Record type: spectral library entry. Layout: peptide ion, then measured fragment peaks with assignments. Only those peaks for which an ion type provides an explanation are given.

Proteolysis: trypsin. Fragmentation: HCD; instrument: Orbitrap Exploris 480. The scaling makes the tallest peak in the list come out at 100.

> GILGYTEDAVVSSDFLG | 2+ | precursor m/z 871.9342
- 120.08=28 (imm. F)
- 136.07=63 (imm. Y)
- 143.12=50 (a2)
- 169.10=10 (internal VS-H2O)
- 171.11=44 (b2)
- 187.11=48 (internal VS)
- 261.16=15 (internal FL)
- 265.12=7 (internal YT)
- 284.19=14 (b3)
- 313.22=6 (a4)
- 322.14=8 (internal GYT)
- 334.18=6 (internal LGY)
- 341.22=15 (b4)
- 538.26=7 (y5)
- 625.29=42 (y6)
- 724.36=52 (y7)
- 823.42=30 (y8)
- 894.46=38 (y9)
- 1009.49=47 (y10)
- 1120.53=6 (y11-H2O)
- 1138.53=49 (y11)
- 1239.58=100 (y12)
- 1402.64=25 (y13)
- 1441.67=6 (y14-H2O)
- 1459.66=58 (y14)
- 1572.74=8 (y15)
Confidence in the match: 0.90